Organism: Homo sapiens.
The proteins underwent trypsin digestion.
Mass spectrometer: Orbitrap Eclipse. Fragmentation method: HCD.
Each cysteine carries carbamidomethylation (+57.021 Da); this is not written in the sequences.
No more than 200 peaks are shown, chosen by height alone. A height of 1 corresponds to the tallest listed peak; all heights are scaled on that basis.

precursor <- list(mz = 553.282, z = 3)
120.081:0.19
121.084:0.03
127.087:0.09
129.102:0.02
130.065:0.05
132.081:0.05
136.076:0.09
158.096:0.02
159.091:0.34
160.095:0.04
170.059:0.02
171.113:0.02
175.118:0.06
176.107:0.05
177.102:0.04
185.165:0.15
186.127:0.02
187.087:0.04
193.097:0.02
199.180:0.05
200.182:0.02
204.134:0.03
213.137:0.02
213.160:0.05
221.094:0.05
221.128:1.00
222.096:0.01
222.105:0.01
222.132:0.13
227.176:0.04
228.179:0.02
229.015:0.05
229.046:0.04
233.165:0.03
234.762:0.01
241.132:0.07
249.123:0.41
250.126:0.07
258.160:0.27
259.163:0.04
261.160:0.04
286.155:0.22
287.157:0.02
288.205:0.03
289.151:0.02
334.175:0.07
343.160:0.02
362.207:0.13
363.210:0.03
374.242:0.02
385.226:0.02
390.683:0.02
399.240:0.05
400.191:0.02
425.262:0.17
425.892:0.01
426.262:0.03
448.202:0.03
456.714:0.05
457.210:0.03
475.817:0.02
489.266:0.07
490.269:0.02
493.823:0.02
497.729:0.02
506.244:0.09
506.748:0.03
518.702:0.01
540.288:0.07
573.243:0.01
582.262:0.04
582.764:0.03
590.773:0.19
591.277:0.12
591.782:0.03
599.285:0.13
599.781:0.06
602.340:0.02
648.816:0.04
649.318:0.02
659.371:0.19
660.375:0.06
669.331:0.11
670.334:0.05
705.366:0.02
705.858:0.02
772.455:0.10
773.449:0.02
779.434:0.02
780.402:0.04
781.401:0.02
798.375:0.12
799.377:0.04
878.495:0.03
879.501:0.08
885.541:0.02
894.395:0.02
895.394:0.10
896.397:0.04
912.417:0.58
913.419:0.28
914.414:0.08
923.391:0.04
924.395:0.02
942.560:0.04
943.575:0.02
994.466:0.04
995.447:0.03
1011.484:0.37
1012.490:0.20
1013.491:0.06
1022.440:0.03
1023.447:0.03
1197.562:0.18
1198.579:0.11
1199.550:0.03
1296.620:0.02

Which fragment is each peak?
y1 +R 175.12 | y2 +L 288.21 | y3 +H 425.26 | y3++ 213.14 | y4 +D 540.29 | y5 +E 669.33 | y6 +E 798.38 | y7 +N 912.42 | y7++ 456.71 | y8 +V 1011.48 | y8++ 506.24 | y9 +W 1197.56 | y9++ 599.29 | y10 +V 1296.62 | y10++ 648.82 | y11++ +L 705.37 | b2 +TF 249.12 | b3 +L 362.21 | y6-H2O++ 390.68 | y7-H2O 894.40 | y7-NH3 895.39 | y7-NH3++ 448.20 | y8-NH3 994.47 | y8-NH3++ 497.73 | y9-NH3++ 590.77 | a2 221.13 | internal LV-CO 185.17 | internal LV 213.16 | internal FL-CO 233.17 | internal VW-CO 258.16 | internal FL 261.16 | internal VW 286.16 | internal VNE 343.16 | internal LVW 399.24 | imm. F 120.08 | imm. W 159.09 | imm. F 13C 121.08 | imm. W 13C 160.10 | a2 13C 222.13 | b2 13C 250.13 | internal VW-CO 13C 259.16 | internal VW 13C 287.16 | b3 13C 363.21 | y3 13C 426.26 | y8++ 13C 506.75 | y9-NH3++ 13C 591.28 | y9-NH3++ 13C2 591.78 | y9++ 13C 599.78 | y10++ 13C 649.32 | y5 13C 670.33 | y6 13C 799.38 | y7-NH3 13C 896.40 | y7 13C 913.42 | y8 13C 1012.49 | y8 13C2 1013.49

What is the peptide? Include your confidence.
TFLVWVNEEDHLR
Confidence in the match: 0.99